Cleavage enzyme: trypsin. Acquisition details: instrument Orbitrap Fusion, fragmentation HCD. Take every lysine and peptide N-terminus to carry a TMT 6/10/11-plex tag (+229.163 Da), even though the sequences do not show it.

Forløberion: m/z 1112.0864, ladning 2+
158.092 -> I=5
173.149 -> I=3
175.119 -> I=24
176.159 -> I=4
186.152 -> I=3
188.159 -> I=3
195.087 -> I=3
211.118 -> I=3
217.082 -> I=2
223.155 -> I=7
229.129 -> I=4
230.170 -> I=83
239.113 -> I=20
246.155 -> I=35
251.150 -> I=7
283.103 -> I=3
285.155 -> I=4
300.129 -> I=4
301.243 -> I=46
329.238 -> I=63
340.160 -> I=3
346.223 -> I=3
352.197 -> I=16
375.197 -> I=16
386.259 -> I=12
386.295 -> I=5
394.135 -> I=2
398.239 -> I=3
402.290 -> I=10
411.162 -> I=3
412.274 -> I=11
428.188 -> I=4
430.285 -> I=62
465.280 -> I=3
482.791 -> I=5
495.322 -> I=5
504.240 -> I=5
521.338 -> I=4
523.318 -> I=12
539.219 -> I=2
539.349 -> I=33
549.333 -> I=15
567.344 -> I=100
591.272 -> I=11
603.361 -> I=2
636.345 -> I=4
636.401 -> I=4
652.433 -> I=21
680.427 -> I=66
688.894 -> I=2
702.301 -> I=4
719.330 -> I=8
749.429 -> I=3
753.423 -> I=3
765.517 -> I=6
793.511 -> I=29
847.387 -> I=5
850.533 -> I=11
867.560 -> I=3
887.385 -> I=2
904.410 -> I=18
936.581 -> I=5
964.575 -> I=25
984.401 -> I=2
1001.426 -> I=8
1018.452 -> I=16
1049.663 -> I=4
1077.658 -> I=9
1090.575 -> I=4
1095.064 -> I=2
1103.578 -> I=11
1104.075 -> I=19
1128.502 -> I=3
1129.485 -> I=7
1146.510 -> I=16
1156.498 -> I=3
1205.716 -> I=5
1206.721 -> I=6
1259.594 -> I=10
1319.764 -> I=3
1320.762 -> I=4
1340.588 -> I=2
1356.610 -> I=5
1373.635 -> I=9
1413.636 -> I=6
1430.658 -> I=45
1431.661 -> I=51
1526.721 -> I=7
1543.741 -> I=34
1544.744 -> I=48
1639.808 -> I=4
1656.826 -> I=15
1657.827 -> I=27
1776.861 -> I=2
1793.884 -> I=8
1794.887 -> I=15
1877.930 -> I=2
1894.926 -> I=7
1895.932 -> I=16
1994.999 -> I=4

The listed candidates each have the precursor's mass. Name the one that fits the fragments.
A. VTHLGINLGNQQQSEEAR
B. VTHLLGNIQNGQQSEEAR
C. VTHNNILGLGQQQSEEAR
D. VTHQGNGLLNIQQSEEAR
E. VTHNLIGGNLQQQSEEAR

B
The b and y ion matches total 22 for A, 29 for B, 14 for C, 14 for D and 16 for E.

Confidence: 99%
What each peak is: {"158.092": "y1-NH3", "175.119": "y1", "211.118": "internal-TH-CO", "217.082": "internal-SE", "223.155": "internal-HL-CO", "229.129": "y2-NH3", "230.170": "tag ion", "239.113": "internal-TH", "246.155": "y2", "251.150": "internal-HL", "285.155": "internal-LGN", "300.129": "internal-QNG", "301.243": "a1", "329.238": "b1", "352.197": "internal-THL", "375.197": "y3", "398.239": "internal-LLGN", "402.290": "a2", "412.274": "b2-H2O", "428.188": "internal-QNGQ", "430.285": "b2", "465.280": "internal-THLL", "504.240": "y4", "539.349": "a3", "549.333": "b3-H2O", "567.344": "b3", "591.272": "y5", "603.361": "b9^2+", "652.433": "a4", "680.427": "b4", "688.894": "b11^2+", "702.301": "y6-NH3", "719.330": "y6", "765.517": "a5", "793.511": "b5", "847.387": "y7", "850.533": "b6", "887.385": "y8-NH3", "904.410": "y8", "936.581": "a7", "964.575": "b7", "1001.426": "y9-NH3", "1018.452": "y9", "1049.663": "a8", "1077.658": "b8", "1103.578": "p-NH3^2+", "1104.075": "p-NH3^2+ isotope", "1128.502": "y10-H2O", "1129.485": "y10-NH3", "1146.510": "y10", "1205.716": "b9", "1206.721": "b9 isotope", "1259.594": "y11", "1319.764": "b10", "1320.762": "b10 isotope", "1356.610": "y12-NH3", "1373.635": "y12", "1413.636": "y13-NH3", "1430.658": "y13", "1431.661": "y13 isotope", "1526.721": "y14-NH3", "1543.741": "y14", "1544.744": "y14 isotope", "1639.808": "y15-NH3", "1656.826": "y15", "1657.827": "y15 isotope", "1776.861": "y16-NH3", "1793.884": "y16", "1794.887": "y16 isotope", "1894.926": "y17", "1895.932": "y17 isotope"}